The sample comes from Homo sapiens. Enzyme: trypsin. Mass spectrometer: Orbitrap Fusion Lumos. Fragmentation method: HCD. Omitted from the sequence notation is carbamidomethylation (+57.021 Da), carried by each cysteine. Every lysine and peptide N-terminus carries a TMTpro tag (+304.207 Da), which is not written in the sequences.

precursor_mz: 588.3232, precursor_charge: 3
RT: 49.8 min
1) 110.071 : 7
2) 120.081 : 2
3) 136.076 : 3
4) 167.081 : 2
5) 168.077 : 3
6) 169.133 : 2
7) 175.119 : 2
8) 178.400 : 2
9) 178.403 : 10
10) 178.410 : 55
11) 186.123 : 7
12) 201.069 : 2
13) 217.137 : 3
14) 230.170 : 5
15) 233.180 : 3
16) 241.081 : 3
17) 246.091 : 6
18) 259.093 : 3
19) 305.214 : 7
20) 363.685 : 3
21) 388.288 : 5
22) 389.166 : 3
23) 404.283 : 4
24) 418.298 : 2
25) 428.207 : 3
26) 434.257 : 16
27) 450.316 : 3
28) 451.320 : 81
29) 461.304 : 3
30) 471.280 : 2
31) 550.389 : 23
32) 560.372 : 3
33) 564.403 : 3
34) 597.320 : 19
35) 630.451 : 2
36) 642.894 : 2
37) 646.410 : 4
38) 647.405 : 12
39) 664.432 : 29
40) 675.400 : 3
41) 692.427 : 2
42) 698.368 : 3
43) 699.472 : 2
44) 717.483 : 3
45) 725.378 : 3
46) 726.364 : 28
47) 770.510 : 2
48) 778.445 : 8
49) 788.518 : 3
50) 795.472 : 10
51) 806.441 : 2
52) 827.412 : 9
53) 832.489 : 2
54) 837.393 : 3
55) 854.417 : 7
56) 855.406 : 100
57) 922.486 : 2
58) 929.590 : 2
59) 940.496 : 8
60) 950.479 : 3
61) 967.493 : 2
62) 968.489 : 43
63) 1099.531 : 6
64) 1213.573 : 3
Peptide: EYQ(+0.98)ELMNVK - 0.99
Modifications: deamidation on Q3
Molecular formula: C66[13C]14H129N13[15N]4O24S
Calculated mass: 1761.9468 Da
Share of listed intensity explained: 70%
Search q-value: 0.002
Peak labels: 451.32: y(1), 550.39: y(2), 664.43: y(3), 795.47: y(4), 434.26: b(1), 597.32: b(2), 726.36: b(3), 855.41: b(4), 968.49: b(5), 1099.53: b(6), 1213.57: b(7), 647.41: y(3)-NH3, 778.45: y(4)-NH3, 837.39: b(4)-H2O, 950.48: b(5)-H2O, 698.37: a(3), 827.41: a(4), 940.50: a(5), 241.08: internal Q(+0.98)E-H2O, 246.09: internal MN, 259.09: internal Q(+0.98)E, 136.08: Y immonium, 305.21: intact tag